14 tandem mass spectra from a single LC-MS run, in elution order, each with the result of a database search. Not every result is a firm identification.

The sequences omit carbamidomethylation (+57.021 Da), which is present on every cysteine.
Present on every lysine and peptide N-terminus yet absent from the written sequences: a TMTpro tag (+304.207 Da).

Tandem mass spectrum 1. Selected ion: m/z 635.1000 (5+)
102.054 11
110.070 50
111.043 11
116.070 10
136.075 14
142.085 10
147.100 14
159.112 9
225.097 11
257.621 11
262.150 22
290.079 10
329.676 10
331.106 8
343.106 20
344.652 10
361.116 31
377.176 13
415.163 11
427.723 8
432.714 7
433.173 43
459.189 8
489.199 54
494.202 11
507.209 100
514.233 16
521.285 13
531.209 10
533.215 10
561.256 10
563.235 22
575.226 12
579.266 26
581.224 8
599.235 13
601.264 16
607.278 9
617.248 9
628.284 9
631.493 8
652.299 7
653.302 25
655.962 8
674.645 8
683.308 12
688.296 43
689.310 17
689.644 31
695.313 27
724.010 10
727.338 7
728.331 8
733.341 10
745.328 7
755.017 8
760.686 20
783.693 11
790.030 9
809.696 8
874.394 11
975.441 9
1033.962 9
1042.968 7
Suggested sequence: SEHSHSTTLPRDY(ph)STLTSVSSHDSR
How sure: favoured
Close rivals: SEHS(ph)HSTTLPRDYSTLTSVSSHDSR [outside chance]
Source protein: Integrin beta-4 (ITGB4, P16144); Position in protein: 1498-1522; Taxon: Homo sapiens
Marked peaks under the best match:
102.054 imm. E
110.070 imm. H
136.075 imm. Y
257.621 y4++
262.150 y2
329.676 b3++
344.652 y6++
377.176 y3
432.714 b5-H2O++
514.233 y4
521.285 b2
601.264 y5
631.493 p-H2O^5
688.296 y6
695.313 b15+++
809.696 y21+++
874.394 y8
975.441 y9
1033.962 b15-NH3++
1042.968 y18-NH3++

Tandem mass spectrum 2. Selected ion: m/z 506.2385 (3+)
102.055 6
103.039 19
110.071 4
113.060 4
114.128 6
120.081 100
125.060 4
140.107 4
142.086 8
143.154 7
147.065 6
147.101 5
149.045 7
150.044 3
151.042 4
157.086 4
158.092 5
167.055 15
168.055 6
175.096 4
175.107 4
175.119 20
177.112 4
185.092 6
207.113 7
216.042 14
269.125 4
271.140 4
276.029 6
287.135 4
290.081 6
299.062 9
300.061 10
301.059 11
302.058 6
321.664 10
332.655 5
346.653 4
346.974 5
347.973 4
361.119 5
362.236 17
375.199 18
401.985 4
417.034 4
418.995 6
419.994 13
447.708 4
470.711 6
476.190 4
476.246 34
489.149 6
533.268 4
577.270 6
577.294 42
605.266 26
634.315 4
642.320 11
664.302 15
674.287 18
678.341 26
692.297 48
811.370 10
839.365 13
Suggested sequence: GY(ph)SFTTTAER
How sure: secure
Modifications: phosphorylation on Y2; Bonds covered: 8 of 9
Marked peaks:
102.055 imm. E
120.081 imm. F
158.092 y1-NH3
175.119 y1
216.042 imm. Y(ph)
287.135 y2-NH3
362.236 b1
375.199 y3
476.246 y4
577.270 a2
577.294 y5
605.266 b2
664.302 a3
674.287 b3-H2O
678.341 y6
692.297 b3
811.370 a4
839.365 b4

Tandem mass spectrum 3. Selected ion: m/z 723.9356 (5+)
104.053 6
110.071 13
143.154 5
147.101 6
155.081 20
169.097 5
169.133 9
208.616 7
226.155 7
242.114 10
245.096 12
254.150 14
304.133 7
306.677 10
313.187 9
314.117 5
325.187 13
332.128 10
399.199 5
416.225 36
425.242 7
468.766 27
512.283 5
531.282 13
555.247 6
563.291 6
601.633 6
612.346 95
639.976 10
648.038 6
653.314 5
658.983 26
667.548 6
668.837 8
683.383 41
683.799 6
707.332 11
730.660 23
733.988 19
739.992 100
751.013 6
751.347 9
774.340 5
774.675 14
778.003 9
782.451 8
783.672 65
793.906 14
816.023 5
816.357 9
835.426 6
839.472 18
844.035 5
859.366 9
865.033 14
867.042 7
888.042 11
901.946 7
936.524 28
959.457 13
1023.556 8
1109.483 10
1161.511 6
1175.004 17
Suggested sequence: GGHHRPDSSTLHTDDGY(ph)MPM(ox)SPGVAPVPSGR
How sure: probable
Close rivals: GGHHRPDSSTLHTDDGY(ph)M(ox)PMSPGVAPVPSGR [outside chance]
Modifications: phosphorylation on Y17 and oxidation on M20; Bonds covered: 18 of 30; Source protein: Insulin receptor substrate 1 (IRS1, P35568); Position in protein: 596-626; Taxon: Homo sapiens
Marked peaks under the best match:
104.053 imm. M
110.071 imm. H
155.081 internal-PG
169.097 internal-AP
208.616 y4++
242.114 internal-SPG
245.096 internal-PM(ox)
254.150 internal-PGV
306.677 y6++
314.117 internal-PM(ox)S-H2O
325.187 internal-PGVA
332.128 internal-PM(ox)S
399.199 y4-NH3
416.225 y4
425.242 b5++
468.766 y10++
512.283 y11++
531.282 b7++
563.291 b13+++
601.633 b14+++
612.346 y6
639.976 b15+++
658.983 b16+++
668.837 b10++
683.383 y7
739.992 b17+++
782.451 y8
783.672 b18+++
793.906 b12++
816.023 b19+++
816.357 b19+++ 13C
835.426 b13-H2O++
839.472 y9
865.033 b20+++
901.946 b14++
936.524 y10
959.457 b15++
1023.556 y11
1109.483 b17++
1175.004 b18++

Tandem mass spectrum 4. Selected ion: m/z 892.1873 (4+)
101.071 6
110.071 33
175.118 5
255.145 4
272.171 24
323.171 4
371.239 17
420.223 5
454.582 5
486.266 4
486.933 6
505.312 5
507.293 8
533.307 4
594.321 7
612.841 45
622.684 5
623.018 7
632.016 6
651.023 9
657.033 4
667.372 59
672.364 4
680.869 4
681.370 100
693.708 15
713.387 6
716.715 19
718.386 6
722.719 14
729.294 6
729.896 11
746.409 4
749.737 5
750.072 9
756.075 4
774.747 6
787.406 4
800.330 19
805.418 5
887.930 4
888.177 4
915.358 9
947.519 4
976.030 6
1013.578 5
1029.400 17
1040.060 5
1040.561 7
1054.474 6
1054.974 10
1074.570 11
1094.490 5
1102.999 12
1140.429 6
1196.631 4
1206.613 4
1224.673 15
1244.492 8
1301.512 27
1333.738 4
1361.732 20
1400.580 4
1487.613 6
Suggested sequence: RHQSLSPNHPPPQLGQSVGSQNDAY(ph)DVPR
How sure: secure
Modifications: phosphorylation on Y25; Bonds covered: 19 of 28; Source protein: Enhancer of filamentation 1 (NEDD9, Q14511); Position in protein: 293-321; Taxon: Homo sapiens
Marked peaks:
101.071 imm. Q
110.071 imm. H
175.118 y1
255.145 y2-NH3
272.171 y2
323.171 internal-PPQ
371.239 y3
420.223 internal-PPPQ
454.582 b9+++
486.266 y4
486.933 b10+++
507.293 b6++
533.307 internal-PPPQL
594.321 b13+++
612.841 b8++
632.016 b14+++
651.023 b15+++
672.364 b9-H2O++
681.370 b9++
693.708 b16+++
722.719 b17+++
729.294 y5
729.896 b10++
774.747 b19+++
800.330 y6
887.930 p-NH3++++
888.177 p-NH3++++ 13C
915.358 y7
947.519 b14++
976.030 b15++
1013.578 b6
1029.400 y8
1040.060 b16++
1040.561 b16++ 13C
1054.474 y19++
1054.974 y19++ 13C
1074.570 b17-H2O++
1094.490 y20-NH3++
1102.999 y20++
1140.429 y9-NH3
1196.631 b20-NH3++
1224.673 b8
1244.492 y10
1301.512 y11
1333.738 a9
1361.732 b9
1400.580 y12
1487.613 y13

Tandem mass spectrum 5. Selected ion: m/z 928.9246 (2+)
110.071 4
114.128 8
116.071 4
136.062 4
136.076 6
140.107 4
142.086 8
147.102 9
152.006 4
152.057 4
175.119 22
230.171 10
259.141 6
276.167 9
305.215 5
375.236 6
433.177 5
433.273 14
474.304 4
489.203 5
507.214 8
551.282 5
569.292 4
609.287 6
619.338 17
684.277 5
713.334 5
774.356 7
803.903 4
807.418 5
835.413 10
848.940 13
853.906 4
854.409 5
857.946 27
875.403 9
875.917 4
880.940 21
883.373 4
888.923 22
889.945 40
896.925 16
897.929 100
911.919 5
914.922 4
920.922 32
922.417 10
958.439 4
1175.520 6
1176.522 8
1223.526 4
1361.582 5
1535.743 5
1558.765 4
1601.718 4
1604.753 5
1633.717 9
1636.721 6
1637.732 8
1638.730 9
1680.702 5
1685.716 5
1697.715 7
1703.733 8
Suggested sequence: QADSEM(ox)TGY(ph)VVTR
How sure: secure
Modifications: oxidation on M6 and phosphorylation on Y9; Bonds covered: 9 of 12; Source protein: Mitogen-activated protein kinase 12 (MAPK12, P53778); Position in protein: 177-189; Taxon: Homo sapiens
Marked peaks:
136.076 imm. Y
175.119 y1
259.141 y2-NH3
276.167 y2
305.215 whole tag
375.236 y3
433.273 b1
474.304 y4
619.338 b3
774.356 y6
807.418 a5
835.413 b5
875.403 y7
896.925 p-CH4SO++
958.439 y8-CH4SO

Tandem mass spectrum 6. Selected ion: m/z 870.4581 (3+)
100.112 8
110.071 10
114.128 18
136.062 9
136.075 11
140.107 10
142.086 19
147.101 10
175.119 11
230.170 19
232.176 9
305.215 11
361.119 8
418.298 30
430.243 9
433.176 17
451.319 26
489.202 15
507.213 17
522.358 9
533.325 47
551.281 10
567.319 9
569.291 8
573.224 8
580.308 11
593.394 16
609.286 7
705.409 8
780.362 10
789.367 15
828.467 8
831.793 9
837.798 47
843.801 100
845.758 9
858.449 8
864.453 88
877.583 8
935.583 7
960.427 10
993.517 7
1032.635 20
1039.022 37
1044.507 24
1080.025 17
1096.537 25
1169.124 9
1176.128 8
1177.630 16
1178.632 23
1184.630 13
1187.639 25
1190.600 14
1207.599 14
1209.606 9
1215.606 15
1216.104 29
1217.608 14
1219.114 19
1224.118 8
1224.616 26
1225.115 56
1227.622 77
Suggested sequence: LDTASSNGY(ph)QRPGSVVAAK
How sure: secure
Modifications: phosphorylation on Y9; Bonds covered: 9 of 18; Source protein: Rho GTPase-activating protein 42 (ARHGAP42, A6NI28); Position in protein: 784-802; Taxon: Homo sapiens
Marked peaks:
136.075 imm. Y
305.215 whole tag
418.298 b1
451.319 y1
522.358 y2
533.325 b2
593.394 y3
705.409 b4
780.362 b11-H2O++
789.367 b11++
837.798 p-H3PO4+++
864.453 p-H2O+++
935.583 y7
993.517 b7
1032.635 y8
1039.022 y17++
1044.507 b17++
1080.025 b18++
1096.537 y18++

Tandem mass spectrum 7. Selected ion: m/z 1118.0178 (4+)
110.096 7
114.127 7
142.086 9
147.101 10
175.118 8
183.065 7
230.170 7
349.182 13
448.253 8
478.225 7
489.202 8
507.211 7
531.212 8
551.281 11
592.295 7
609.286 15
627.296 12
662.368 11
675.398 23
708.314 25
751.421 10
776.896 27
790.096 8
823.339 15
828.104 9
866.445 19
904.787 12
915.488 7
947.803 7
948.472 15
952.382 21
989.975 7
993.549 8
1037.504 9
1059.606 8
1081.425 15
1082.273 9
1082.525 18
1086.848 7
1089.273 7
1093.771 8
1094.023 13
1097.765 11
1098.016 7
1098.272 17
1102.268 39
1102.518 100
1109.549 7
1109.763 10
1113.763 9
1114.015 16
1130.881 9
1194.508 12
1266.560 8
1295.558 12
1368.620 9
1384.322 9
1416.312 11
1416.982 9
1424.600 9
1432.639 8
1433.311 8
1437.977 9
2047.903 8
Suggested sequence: AAIDKSY(ph)DKPAVDDDDEGM(ox)ETLEEDTEESSR
How sure: probable
Close rivals: AAIDKS(ph)YDKPAVDDDDEGM(ox)ETLEEDTEESSR [outside chance]
Modifications: phosphorylation on Y7 and oxidation on M19; Bonds covered: 18 of 30; Source protein: Partitioning defective 3 homolog (PARD3, Q8TEW0); Position in protein: 927-957; Taxon: Homo sapiens
Marked peaks under the best match:
175.118 y1
349.182 y3
478.225 y4
662.368 b9+++
675.398 b4
708.314 y6
751.421 b12+++
776.896 b8++
823.339 y7
828.104 b14+++
866.445 b15+++
904.787 b16+++
947.803 b17+++
952.382 y8
1081.425 y9
1113.763 p-NH3++++
1114.015 p-NH3++++ 13C
1194.508 y10
1295.558 y11
1424.600 y12

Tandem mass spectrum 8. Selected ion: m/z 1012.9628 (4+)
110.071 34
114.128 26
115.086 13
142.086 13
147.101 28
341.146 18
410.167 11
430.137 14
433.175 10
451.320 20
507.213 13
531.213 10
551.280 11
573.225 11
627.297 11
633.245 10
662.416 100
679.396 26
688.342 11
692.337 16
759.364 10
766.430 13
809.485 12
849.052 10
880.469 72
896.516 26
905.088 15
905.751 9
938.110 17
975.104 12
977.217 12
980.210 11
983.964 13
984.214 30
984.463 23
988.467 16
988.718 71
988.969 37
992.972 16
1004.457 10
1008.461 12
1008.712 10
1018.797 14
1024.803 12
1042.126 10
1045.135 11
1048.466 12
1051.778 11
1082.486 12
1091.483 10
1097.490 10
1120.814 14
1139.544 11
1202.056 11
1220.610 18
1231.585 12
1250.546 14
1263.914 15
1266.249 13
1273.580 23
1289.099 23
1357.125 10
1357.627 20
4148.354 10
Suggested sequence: TSSVSNPQDSVGS(ph)PCSRVGEEEHVY(ph)SFPNK
How sure: uncertain
Close rivals: TSSVSNPQDSVGSPCS(ph)RVGEEEHVY(ph)SFPNK [outside chance]; TSSVSNPQDS(ph)VGSPCSRVGEEEHVY(ph)SFPNK [outside chance]
Source protein: Paxillin (PXN, P49023); Position in protein: 94-123; Taxon: Homo sapiens
Marked peaks under the best match:
110.071 imm. H
341.146 internal-PQD
430.137 internal-VY(ph)S
451.320 y1
662.416 y3
679.396 b4
688.342 y8++
692.337 y14+++
766.430 b5
809.485 y4
880.469 b6
896.516 y5
988.467 p-H3PO4++++
988.718 p-H3PO4++++ 13C
988.969 p-H3PO4++++ 13C2
1008.461 p-H2O++++
1008.712 p-NH3++++
1051.778 b25+++
1139.544 y6
1220.610 b9
1357.125 b23-H3PO4++
1357.627 b23-H3PO4++ 13C

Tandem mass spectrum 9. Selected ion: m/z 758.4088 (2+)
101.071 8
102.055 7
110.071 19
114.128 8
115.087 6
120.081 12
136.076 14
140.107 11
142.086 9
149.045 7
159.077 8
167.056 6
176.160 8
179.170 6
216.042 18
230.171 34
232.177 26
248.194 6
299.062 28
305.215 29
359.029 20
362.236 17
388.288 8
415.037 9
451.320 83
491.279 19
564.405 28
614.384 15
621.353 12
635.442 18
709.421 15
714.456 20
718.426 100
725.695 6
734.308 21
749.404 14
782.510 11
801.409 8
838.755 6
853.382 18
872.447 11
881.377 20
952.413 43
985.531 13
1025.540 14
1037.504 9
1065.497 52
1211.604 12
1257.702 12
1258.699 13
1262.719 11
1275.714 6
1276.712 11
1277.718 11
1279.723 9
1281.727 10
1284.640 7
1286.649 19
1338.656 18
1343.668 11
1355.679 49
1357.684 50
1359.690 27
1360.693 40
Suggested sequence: GEY(ph)FAIK
How sure: secure
Modifications: phosphorylation on Y3; Bonds covered: 6 of 6; Source protein: Protein kinase C delta type (PRKCD, Q05655); Position in protein: 372-378; Taxon: Homo sapiens
Marked peaks:
102.055 imm. E
120.081 imm. F
136.076 imm. Y
216.042 imm. Y(ph)
305.215 whole tag
362.236 b1
451.320 y1
491.279 b2
564.405 y2
635.442 y3
709.421 p-H3PO4++
734.308 b3
749.404 p-H2O++
782.510 y4
853.382 a4
881.377 b4
952.413 b5
1025.540 y5
1037.504 a6
1065.497 b6

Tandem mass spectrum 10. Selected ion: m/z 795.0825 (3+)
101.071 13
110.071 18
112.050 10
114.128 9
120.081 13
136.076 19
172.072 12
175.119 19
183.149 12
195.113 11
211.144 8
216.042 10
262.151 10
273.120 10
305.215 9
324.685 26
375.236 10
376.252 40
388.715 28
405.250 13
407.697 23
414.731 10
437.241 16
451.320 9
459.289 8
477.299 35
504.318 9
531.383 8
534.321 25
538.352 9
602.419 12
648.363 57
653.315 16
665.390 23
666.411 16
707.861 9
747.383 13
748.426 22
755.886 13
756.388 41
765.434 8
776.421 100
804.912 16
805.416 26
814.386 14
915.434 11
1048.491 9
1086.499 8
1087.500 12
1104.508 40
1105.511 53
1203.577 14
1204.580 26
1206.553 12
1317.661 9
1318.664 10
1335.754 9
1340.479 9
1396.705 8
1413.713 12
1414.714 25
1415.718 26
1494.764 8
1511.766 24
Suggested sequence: ATGNQPPPLVGTY(ph)NTLLSR
How sure: secure
Modifications: phosphorylation on Y13; Bonds covered: 12 of 18; Source protein: Discoidin, CUB and LCCL domain-containing protein 2 (DCBLD2, Q96PD2); Position in protein: 703-721; Taxon: Homo sapiens
Marked peaks:
101.071 imm. Q
136.076 imm. Y
175.119 y1
216.042 imm. Y(ph)
262.151 y2
273.120 internal-TGN
305.215 whole tag
375.236 y3
376.252 b1
405.250 internal-PPPL
459.289 b2-H2O
477.299 b2
504.318 internal-PPPLV
534.321 b3
648.363 b4
748.426 a5
755.886 y13++
776.421 b5
1086.499 y9-H2O
1104.508 y9
1105.511 y9 13C
1203.577 y10
1413.713 y12

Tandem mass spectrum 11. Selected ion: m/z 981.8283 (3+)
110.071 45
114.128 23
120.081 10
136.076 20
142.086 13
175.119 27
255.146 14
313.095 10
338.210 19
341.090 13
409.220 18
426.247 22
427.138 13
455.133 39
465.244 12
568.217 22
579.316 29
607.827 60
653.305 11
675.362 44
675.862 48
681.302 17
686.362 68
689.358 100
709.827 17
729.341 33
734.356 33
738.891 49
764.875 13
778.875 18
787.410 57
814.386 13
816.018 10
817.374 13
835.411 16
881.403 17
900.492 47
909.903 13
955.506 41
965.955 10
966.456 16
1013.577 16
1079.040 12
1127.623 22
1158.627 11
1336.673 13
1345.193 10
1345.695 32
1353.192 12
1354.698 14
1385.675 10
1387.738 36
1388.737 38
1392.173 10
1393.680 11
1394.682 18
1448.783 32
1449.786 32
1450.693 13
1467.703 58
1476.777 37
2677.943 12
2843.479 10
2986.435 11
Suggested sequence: VRDPAGQEGYVPY(ph)NILTPYPGPR
How sure: secure
Modifications: phosphorylation on Y13; Bonds covered: 12 of 22; Source protein: Epidermal growth factor receptor kinase substrate 8-like protein 1 (EPS8L1, Q8TE68); Position in protein: 517-539; Taxon: Homo sapiens
Marked peaks:
136.076 imm. Y
175.119 y1
255.146 y2-NH3
313.095 internal-PY(ph)-CO
338.210 b3++
341.090 internal-PY(ph)
409.220 y4-NH3
426.247 y4
455.133 internal-PY(ph)N
568.217 internal-PY(ph)NI
579.316 b8++
607.827 b9++
681.302 internal-PY(ph)NIL
686.362 y6
689.358 b10++
734.356 y12++
738.891 b11++
787.410 y7
900.492 y8
965.955 b14++
966.456 b14++ 13C
1013.577 y9
1079.040 b16++
1127.623 y10
1448.783 a11
1449.786 a11 13C
1467.703 y12
1476.777 b11

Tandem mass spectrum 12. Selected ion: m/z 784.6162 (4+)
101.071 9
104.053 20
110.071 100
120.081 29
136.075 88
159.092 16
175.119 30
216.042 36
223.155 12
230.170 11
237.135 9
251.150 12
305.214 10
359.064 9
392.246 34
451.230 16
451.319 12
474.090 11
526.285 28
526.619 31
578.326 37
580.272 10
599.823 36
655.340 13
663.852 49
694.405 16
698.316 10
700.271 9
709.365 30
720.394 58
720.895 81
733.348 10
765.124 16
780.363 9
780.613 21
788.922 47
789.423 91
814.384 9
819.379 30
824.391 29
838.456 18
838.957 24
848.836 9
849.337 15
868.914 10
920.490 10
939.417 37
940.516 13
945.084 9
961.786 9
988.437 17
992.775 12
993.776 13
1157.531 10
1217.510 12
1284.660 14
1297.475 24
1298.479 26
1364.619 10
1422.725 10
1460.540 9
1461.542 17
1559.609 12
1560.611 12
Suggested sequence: SWMDDY(ph)DYVHLQGKEEFER
How sure: favoured
Close rivals: SWMDDYDY(ph)VHLQGKEEFER [outside chance]
Source protein: Enhancer of filamentation 1 (NEDD9, Q14511); Position in protein: 624-642; Taxon: Homo sapiens
Marked peaks under the best match:
101.071 imm. Q
104.053 imm. M
110.071 imm. H
120.081 imm. F
136.075 imm. Y
159.092 imm. W
175.119 y1
216.042 imm. Y(ph)
223.155 internal-HL-CO
237.135 internal-VH
251.150 internal-HL
305.214 whole tag
359.064 internal-DY(ph)
392.246 b1
451.230 y3
474.090 internal-DDY(ph)
526.285 y10+++
526.619 y10+++ 13C
578.326 b2
580.272 y4
599.823 y7++
655.340 y8-NH3++
663.852 y8++
709.365 b3
720.394 y9++
720.895 y9++ 13C
780.363 p-NH3++++
780.613 p-NH3++++ 13C
788.922 y10++
824.391 b4
838.456 y11++
838.957 y11++ 13C
848.836 b10++
849.337 b10++ 13C
939.417 b5
1297.475 b7
1298.479 b7 13C
1460.540 b8
1559.609 b9
1560.611 b9 13C

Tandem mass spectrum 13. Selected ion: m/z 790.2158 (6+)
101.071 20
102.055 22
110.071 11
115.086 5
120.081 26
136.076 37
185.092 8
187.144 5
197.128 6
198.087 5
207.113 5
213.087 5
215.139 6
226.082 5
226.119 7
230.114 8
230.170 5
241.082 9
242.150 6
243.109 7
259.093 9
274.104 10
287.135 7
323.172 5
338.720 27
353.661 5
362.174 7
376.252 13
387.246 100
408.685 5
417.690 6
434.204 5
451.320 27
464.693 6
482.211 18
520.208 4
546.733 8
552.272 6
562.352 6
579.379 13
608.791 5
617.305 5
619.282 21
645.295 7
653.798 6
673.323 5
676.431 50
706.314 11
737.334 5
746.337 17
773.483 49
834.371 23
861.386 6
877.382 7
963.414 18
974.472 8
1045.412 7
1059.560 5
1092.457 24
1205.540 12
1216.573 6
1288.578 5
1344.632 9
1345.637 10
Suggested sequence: FLSTY(ph)DGAETLCLEDIYTENVLEVWADVGM(ox)AGPPQK
How sure: uncertain
Close rivals: FLSTYDGAETLCLEDIY(ph)TENVLEVWADVGM(ox)AGPPQK [outside chance]
Marked peaks under the best match:
101.071 imm. Q
102.055 imm. E
120.081 imm. F
136.076 imm. Y
187.144 internal-TL-CO
197.128 internal-TL-H2O
215.139 internal-TL
226.119 internal-PQ
323.172 internal-PPQ
338.720 y3++
387.246 y4++
451.320 y1
562.352 y2-NH3
579.379 y2
676.431 y3
773.483 y4

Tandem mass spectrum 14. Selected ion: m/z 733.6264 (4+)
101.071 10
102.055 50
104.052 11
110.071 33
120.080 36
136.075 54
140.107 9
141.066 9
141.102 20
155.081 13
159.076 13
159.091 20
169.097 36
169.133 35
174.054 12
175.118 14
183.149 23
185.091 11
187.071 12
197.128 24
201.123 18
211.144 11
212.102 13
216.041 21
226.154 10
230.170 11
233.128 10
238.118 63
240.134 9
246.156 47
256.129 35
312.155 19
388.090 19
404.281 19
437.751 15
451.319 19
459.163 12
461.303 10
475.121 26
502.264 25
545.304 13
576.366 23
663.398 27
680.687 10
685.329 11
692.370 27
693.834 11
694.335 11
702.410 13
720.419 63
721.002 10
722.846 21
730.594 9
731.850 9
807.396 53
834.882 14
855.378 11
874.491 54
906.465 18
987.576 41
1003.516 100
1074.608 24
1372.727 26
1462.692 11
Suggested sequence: VTASGPGLSSY(ph)GVPASLPVDFAIDAR
How sure: probable
Close rivals: VTASGPGLSSYGVPAS(ph)LPVDFAIDAR [outside chance]
Modifications: phosphorylation on Y11; Bonds covered: 14 of 25; Source protein: Filamin-B (FLNB, O75369); Position in protein: 1520-1545; Taxon: Homo sapiens
Marked peaks under the best match:
120.080 imm. F
136.075 imm. Y
141.066 internal-AS-H2O
141.102 internal-PA-CO
155.081 internal-GP
159.076 internal-AS
169.097 internal-PA
169.133 internal-VP-CO
175.118 y1
183.149 internal-LP-CO
187.071 internal-DA
197.128 internal-VP
201.123 internal-LS
211.144 internal-LP
212.102 internal-GPG
216.041 imm. Y(ph)
238.118 internal-PAS-H2O
246.156 y2
256.129 internal-PAS
312.155 internal-PVD
388.090 internal-SY(ph)G
404.281 b1
475.121 internal-SSY(ph)G
502.264 y9++
545.304 y5
576.366 b3
663.398 b4
692.370 y6
702.410 b5-H2O
720.419 b5
807.396 y7
874.491 b7
906.465 y8
987.576 b8
1003.516 y9
1074.608 b9

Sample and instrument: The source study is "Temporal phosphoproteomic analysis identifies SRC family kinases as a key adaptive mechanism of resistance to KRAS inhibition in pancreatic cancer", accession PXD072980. Species of origin: Homo sapiens. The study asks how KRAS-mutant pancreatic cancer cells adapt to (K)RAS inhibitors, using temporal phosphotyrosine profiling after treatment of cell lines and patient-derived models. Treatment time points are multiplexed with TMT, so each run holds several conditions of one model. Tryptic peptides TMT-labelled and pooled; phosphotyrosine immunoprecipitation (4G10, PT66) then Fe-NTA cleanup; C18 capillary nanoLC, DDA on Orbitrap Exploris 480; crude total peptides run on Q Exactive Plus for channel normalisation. Conditions of this sample: material: pancreatic cancer cells. Proteins were digested with trypsin. Precursors were fragmented using HCD; instrument: Orbitrap Exploris 480.